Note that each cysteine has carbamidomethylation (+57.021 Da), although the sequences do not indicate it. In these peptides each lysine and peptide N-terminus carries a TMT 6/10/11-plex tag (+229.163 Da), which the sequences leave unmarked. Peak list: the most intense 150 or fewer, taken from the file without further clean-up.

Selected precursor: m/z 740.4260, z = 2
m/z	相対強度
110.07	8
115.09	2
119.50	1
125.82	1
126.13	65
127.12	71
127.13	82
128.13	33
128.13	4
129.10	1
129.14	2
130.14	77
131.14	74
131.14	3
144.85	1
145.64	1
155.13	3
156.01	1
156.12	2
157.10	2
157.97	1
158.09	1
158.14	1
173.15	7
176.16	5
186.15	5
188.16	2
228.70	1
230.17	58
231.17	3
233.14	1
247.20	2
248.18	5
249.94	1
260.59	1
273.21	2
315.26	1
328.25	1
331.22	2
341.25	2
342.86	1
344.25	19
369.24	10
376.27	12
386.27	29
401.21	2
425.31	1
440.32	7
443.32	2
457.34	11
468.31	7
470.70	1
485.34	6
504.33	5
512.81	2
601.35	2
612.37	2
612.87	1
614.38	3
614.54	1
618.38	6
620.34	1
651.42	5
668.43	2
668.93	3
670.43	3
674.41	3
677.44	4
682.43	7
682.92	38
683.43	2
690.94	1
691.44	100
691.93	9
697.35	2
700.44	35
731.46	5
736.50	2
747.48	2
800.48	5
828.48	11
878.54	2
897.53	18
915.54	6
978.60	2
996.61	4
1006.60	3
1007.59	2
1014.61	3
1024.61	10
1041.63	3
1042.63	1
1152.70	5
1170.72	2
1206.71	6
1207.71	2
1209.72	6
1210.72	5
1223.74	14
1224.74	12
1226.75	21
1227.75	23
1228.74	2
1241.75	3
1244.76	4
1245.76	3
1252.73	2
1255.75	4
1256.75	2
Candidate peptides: {"RVPS(ph)INQK": "99%"}
PTMs: phosphorylation on S4
Molecular formula: C56[13C]8H113N16[15N]2O19P
Calculated monoisotopic mass: 1478.8376 Da
Mass error: -0.1 ppm
Explained intensity: 64%
Backbone bonds with an ion: 6 of 7
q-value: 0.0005
Organism: Homo sapiens
Observed mass: 1478.837 Da
Assigned peaks: 126.13 = tag reporter, 127.12 = tag reporter, 127.13 = tag reporter, 128.13 = tag reporter, 128.13 = tag reporter, 129.14 = tag reporter, 130.14 = tag reporter, 131.14 = tag reporter, 131.14 = tag reporter, 230.17 = cleaved tag, 231.17 = cleaved tag isotope, 376.27 = y1, 386.27 = b1, 457.34 = a2, 468.31 = b2-NH3, 485.34 = b2, 504.33 = y2, 601.35 = y3-NH3, 618.38 = y3, 651.42 = b4-H3PO4, 691.44 = precursor-H3PO4++, 731.46 = y4, 800.48 = y5-H3PO4, 878.54 = b6-H3PO4, 897.53 = y6-H3PO4, 996.61 = y7-H3PO4, 1006.60 = b7-H3PO4

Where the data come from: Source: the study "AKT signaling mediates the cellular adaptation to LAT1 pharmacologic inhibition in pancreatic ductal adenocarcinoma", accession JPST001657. The sample was obtained from Homo sapiens. Digestion was done with trypsin. Recorded on Q Exactive.